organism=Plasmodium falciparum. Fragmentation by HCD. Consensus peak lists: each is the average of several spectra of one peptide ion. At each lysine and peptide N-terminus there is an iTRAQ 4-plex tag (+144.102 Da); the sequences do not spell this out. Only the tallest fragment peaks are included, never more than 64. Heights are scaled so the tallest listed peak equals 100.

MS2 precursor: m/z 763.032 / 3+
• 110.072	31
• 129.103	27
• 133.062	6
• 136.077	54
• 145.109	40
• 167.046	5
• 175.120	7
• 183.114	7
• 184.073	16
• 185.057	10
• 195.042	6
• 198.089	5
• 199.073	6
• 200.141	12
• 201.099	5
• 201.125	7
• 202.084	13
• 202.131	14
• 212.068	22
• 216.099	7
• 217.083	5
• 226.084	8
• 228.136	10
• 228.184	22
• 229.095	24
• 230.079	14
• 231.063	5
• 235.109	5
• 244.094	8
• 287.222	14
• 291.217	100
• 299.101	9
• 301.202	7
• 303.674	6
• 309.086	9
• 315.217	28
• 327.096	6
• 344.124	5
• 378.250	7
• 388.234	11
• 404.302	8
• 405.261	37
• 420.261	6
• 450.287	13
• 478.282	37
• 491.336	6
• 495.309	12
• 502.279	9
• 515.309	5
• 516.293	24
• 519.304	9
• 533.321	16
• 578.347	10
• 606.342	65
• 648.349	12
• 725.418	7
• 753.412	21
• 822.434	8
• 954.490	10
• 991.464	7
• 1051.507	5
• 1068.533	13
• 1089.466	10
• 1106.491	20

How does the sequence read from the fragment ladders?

The precursor appears at m/z 763.032 with charge 3+; its neutral mass is 2286.074 Da.

y series read C-terminus first; origin at water plus a proton (19.018):
y1 291.217: +272.199 = K(+144.10)
y2 405.261: +114.044 = N
y3 533.321: +128.060 = Q
y4 648.349: +115.028 = D
y? 991.464: +343.115 = an open gap
y? 1106.491: +115.027 = D
Remaining mass between the last y ion and MH+: 1180.59 = an open gap

b series read N-terminus first; origin at a proton (1.007):
b1 202.131: +201.124 = G with the terminal +144.10
b2 315.217: +113.086 = L/I
b3 478.282: +163.065 = Y
b4 606.342: +128.060 = Q
b5 753.412: +147.070 = F
b7 954.490: +201.078 = tentatively N + S, order unknown
b8 1068.533: +114.043 = N

b 1068.533 plus y 1106.491 differs from the neutral mass plus two protons by 113.06 = L/I

Result: GLYQF(201.078 Da)NLD(343.115 Da)DQNK, incomplete where a mass is shown. I and L are not distinguished.

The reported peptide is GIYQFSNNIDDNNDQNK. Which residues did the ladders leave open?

201.078 Da is SN, whose residues add up to 201.075.
343.115 Da is DNN, whose residues add up to 343.113.
The whole peptide comes to 2286.076 Da, against 2286.074 measured.

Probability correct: 99%
Explained peaks: y1 = 291.217, y2 = 405.261, y3 = 533.321, y4 = 648.349, y7 = 991.464, y8 = 1106.491, b1 = 202.131, b2 = 315.217, b3 = 478.282, b4 = 606.342, b5 = 753.412, b7 = 954.490, b8 = 1068.533, y2-NH3 = 388.234, y3-H2O = 515.309, y3-NH3 = 516.293, y8-NH3 = 1089.466, b6-H2O = 822.434, b8-NH3 = 1051.507, a2 = 287.222, a3 = 450.287, a4 = 578.347, a5 = 725.418, SN-H2O internal = 184.073, NI-CO internal = 200.141, NN-CO internal = 201.099, SN internal = 202.084, DQ-CO internal = 216.099, NI internal = 228.136, NN internal = 229.095, DN internal = 230.079, DD internal = 231.063, FS internal = 235.109, DQ internal = 244.094, DNN internal = 344.124, imm. Y = 136.077, whole tag = 145.109